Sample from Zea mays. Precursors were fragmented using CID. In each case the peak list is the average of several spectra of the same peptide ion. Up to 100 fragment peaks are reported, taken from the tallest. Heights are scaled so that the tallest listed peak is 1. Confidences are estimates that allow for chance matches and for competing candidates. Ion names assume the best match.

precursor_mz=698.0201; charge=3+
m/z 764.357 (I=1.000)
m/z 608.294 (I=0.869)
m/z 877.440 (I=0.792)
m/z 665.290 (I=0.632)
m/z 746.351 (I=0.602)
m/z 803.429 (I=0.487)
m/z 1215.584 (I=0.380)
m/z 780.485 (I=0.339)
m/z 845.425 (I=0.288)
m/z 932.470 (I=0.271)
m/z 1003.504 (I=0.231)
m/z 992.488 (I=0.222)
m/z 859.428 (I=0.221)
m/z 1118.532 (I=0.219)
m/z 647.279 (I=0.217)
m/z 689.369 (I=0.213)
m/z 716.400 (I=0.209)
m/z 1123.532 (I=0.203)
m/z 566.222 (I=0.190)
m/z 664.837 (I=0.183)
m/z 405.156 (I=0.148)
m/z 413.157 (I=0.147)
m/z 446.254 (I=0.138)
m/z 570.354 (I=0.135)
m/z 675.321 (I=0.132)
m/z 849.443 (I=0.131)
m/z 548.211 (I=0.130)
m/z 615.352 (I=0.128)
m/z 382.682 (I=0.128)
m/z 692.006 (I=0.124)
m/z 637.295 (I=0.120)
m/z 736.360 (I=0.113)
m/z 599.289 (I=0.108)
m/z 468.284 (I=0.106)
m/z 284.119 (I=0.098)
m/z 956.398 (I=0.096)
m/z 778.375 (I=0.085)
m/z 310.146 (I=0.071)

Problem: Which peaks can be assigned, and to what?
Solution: 468.284 is y(4); 615.352 is y(5); 716.400 is y(6); 803.429 is y(7); 932.470 is y(8); 1003.504 is y(9); 1118.532 is y(10); 1215.584 is y(11); 608.294 is y(11)²⁺; 664.837 is y(12)²⁺; 566.222 is b(5); 665.290 is b(6); 764.357 is b(7); 382.682 is b(7)²⁺; 877.440 is b(8); 599.289 is y(11)-H2O²⁺; 548.211 is b(5)-H2O; 647.279 is b(6)-H2O; 746.351 is b(7)-H2O; 859.428 is b(8)-H2O; 637.295 is a(6); 736.360 is a(7); 849.443 is a(8); 692.006 is p-H2O³⁺; 284.119 is int PDA; 413.157 is int PDAE

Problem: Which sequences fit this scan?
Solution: EQGHNVVLPDAESTFHAIK (prob. 99%)

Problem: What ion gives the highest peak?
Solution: It is b(7) at m/z 764.357: the first 7 residues (EQGHNVV), charge 1+.

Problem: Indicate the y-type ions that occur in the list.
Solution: y4, y5, y6, y7, y8, y9, y10, y11 and y12.